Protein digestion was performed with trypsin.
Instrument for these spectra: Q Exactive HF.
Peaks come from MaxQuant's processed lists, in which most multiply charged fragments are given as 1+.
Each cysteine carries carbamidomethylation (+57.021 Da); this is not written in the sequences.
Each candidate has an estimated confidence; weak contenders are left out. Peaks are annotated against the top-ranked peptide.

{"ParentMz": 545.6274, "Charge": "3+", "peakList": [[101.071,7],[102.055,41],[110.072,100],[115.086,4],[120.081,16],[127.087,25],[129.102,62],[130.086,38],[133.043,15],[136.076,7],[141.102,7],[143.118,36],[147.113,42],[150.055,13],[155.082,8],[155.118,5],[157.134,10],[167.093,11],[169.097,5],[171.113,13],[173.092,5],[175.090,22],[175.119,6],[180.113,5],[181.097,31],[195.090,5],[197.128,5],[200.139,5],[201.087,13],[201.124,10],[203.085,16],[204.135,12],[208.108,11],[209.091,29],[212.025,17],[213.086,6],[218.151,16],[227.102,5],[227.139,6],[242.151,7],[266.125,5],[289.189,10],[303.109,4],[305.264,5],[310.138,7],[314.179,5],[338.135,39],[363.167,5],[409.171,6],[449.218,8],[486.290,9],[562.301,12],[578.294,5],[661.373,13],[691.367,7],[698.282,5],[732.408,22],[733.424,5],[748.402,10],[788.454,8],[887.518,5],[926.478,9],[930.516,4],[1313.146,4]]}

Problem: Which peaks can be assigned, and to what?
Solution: {"a1+": 101.071, "imm. E": 102.055, "imm. H": 110.072, "y1-H2O+": 129.102, "y1-NH3+": 130.086, "imm. C(cam)": 133.043, "int. LG-CO": 143.118, "y1+": 147.113, "int. LG": 171.113, "int. EA-CO": 173.092, "y2-H2O+": 200.139, "int. EA": 201.087, "y2-NH3+": 201.124, "b2-H2O+": 208.108, "b2-NH3+": 209.091, "y2+": 218.151, "int. PE": 227.102, "int. ALG": 242.151, "int. GHA": 266.125, "y3+": 289.189, "b3-NH3+": 338.135, "b4-NH3+": 409.171, "y4+": 449.218, "y5+": 562.301, "b6-H2O+": 578.294, "y6+": 661.373, "y7+": 732.408, "b8-H2O+": 748.402, "y9+": 926.478}

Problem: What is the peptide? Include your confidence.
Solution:
1) QPEALGLGHAVLCAAK	0.99

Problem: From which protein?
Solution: UTP--glucose-1-phosphate uridylyltransferase (galU, Q0K840), residues 106 to 121.

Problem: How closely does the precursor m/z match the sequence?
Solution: Computed m/z 545.6276, giving -0.4 ppm error.